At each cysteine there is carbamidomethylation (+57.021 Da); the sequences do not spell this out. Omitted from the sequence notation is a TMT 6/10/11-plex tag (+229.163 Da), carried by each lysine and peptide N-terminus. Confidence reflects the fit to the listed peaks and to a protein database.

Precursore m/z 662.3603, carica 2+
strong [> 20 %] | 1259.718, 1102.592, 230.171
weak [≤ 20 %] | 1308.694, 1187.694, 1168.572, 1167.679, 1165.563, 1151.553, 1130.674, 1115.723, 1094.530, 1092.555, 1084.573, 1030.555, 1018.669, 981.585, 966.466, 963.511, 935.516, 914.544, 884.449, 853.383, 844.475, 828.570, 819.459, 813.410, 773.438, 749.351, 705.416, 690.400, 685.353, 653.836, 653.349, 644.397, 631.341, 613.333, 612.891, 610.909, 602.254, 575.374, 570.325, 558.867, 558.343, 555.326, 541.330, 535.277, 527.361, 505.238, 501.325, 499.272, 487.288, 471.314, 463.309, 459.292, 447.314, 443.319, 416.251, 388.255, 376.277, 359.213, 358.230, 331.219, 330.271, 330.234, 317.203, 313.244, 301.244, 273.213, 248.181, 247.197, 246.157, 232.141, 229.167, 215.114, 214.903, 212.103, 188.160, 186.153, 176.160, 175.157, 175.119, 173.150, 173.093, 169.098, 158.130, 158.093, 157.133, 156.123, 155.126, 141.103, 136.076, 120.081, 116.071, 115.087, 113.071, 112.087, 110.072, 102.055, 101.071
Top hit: WAM[Oxidation]DQAK - 99%
Modified residues: oxidation on M3
Molecular formula: C53[13C]8H96N12[15N]2O16S
Intensity explained: 36%
Bond coverage: 6 of 6
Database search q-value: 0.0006
Organism: Homo sapiens
Peaks accounted for:
  101.071 immonium Q
  230.171 intact tag
  376.277 y1
  388.255 a1
  416.251 b1
  447.314 y2
  459.292 a2
  487.288 b2
  558.343 y3-NH3
  570.325 b3-CH4SO
  575.374 y3
  685.353 b4-CH4SO
  690.400 y4
  749.351 b4
  773.438 y5-CH4SO
  813.410 b5-CH4SO
  844.475 y6-CH4SO
  884.449 b6-CH4SO

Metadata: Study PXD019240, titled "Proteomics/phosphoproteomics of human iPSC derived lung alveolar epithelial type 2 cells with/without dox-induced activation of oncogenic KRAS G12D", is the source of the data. Species of origin: Homo sapiens. Recorded for this sample: strain: iPSC line with NKX2-1 GFP and SFTPC tdTomato reporters; material: iPSC-derived alveolar epithelial type 2 cells; genotype: doxycycline-inducible KRAS G12D in AAVS1; extract: whole proteome; tmt mix: doxycycline vs vehicle. Proteins were digested with trypsin. Instrument of acquisition: Q Exactive HF-X. The software merged each recognised isotope cluster into one peak at charge 1.